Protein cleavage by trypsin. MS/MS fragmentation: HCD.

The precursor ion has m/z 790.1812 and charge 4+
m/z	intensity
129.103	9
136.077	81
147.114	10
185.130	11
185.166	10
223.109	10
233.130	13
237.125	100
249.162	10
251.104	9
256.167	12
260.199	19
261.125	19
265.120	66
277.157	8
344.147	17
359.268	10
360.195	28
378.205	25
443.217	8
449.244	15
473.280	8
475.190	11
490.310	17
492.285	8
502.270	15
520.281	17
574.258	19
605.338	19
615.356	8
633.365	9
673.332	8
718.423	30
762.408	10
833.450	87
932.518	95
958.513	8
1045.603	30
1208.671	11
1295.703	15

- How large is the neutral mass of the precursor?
  Evaluating 4 × (m/z − 1.00728) gives 3156.696 Da.

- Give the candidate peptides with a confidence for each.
  TYLAALETLDNGKPYVISYLVDLDMVLK, 99%

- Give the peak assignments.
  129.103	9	y1-H2O
136.077	81	immonium Y
147.114	10	y1
185.130	11	int. LA
185.166	10	none
223.109	10	int. SY-CO
233.130	13	int. PY-CO
237.125	100	a2
249.162	10	int. YL-CO
251.104	9	int. SY
256.167	12	int. LAA
260.199	19	y2
261.125	19	int. PY
265.120	66	b2
277.157	8	int. YL
344.147	17	int. DLD
359.268	10	y3
360.195	28	b3-H2O
378.205	25	b3
443.217	8	int. VDLD
449.244	15	b4
473.280	8	y4-NH3
475.190	11	int. DLDM
490.310	17	y4
492.285	8	a5
502.270	15	b5-H2O
520.281	17	b5
574.258	19	none
605.338	19	y5
615.356	8	b6-H2O
633.365	9	b6
673.332	8	none
718.423	30	y6
762.408	10	b7
833.450	87	y7
932.518	95	y8
958.513	8	none
1045.603	30	y9
1208.671	11	y10
1295.703	15	y11

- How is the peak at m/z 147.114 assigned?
  What appears at m/z 147.114 is y1, namely the last residue (K), charge 1+.

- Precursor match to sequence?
  The theoretical m/z is 790.1740, which gives an error of +9.1 ppm.